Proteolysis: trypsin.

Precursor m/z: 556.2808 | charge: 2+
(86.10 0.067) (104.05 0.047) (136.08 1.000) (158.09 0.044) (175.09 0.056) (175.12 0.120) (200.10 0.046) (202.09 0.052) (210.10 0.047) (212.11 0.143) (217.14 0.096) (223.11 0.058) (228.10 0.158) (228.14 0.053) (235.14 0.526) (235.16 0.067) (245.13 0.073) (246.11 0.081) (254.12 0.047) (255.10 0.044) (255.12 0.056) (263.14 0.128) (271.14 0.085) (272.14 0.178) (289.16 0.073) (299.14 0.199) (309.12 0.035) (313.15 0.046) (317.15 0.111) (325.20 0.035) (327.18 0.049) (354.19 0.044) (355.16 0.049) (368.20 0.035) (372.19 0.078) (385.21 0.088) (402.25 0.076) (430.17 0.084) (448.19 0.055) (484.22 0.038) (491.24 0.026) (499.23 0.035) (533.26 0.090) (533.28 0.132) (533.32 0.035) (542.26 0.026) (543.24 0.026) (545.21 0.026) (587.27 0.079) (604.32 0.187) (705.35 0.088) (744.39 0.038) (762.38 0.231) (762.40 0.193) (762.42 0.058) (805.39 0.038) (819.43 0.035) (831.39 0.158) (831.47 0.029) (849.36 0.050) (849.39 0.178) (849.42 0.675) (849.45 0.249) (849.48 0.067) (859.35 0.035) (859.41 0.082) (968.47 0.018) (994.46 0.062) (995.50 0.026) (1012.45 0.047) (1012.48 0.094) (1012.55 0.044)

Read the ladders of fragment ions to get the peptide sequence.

Precursor m/z = 556.2808, charge = 2+, neutral mass = 1110.547 Da.

The y series is read from the C-terminus and starts from water plus a proton (19.018):
y1 175.12: +156.10 = R
y2 289.16: +114.04 = N
y3 402.25: +113.09 = L/I
y4 533.28: +131.03 = M
y5 604.32: +71.04 = A
y7 762.40: +158.08 = a gap that may be A + S, or G + T (this step gives no order)
y8 849.42: +87.02 = S
y9 1012.48: +163.06 = Y
Subtract the last y ion from the whole peptide (MH+): 99.07 = V

The steps fix VYS(158.08 Da)AMLNR, where a mass stands for residues that they leave open. L is written for L/I.

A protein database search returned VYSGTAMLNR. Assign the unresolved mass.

158.08 = GT (calculated 158.069)
Calculated mass 1110.549 Da; observed 1110.547 Da.

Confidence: very strong
Assigned peaks: 136.08 immonium Y, 849.42 y8, 235.14 a2, 762.40 y7, 604.32 y5, 228.10 int. SGT-H2O, 533.28 y4, 263.14 b2, 175.12 y1, 1012.48 y9, 385.21 y3-NH3, 246.11 int. SGT, 402.25 y3, 245.13 b2-H2O, 289.16 y2, 86.10 immonium L/I, 994.46 y9-H2O, 104.05 immonium M, 158.09 y1-NH3, 805.39 b8-H2O